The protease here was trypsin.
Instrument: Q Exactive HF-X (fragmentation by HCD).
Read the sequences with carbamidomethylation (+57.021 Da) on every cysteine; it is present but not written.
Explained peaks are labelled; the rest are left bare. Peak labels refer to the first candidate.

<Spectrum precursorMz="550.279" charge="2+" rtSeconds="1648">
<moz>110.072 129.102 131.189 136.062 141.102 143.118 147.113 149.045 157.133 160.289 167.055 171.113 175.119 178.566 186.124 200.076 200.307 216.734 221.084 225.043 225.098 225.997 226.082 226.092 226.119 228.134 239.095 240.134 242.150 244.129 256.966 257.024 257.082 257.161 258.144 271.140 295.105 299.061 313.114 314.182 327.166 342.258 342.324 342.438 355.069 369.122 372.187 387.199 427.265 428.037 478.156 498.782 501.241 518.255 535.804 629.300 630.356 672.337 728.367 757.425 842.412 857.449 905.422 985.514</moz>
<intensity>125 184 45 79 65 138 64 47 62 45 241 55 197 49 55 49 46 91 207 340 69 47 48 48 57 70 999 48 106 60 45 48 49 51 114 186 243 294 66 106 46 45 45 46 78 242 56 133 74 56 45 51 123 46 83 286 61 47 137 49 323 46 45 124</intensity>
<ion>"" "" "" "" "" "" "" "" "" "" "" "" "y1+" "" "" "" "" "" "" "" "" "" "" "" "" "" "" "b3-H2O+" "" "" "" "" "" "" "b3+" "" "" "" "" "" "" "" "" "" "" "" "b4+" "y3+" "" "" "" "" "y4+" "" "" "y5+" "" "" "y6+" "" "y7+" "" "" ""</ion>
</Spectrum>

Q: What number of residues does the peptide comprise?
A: A total of 10 residues.

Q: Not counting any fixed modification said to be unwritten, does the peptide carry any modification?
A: Modifications to report: none.

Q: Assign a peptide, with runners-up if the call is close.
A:
1. SGINVQNPDR (prob. 0.99)

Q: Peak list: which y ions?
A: y1, y3, y4, y5, y6 and y7.

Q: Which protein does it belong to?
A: Protein tyrosine phosphatase SHP1/Cofactor for p97 ATPase-mediated vesicle membrane fusion (A0A0F7SJD7), residues 171 to 180.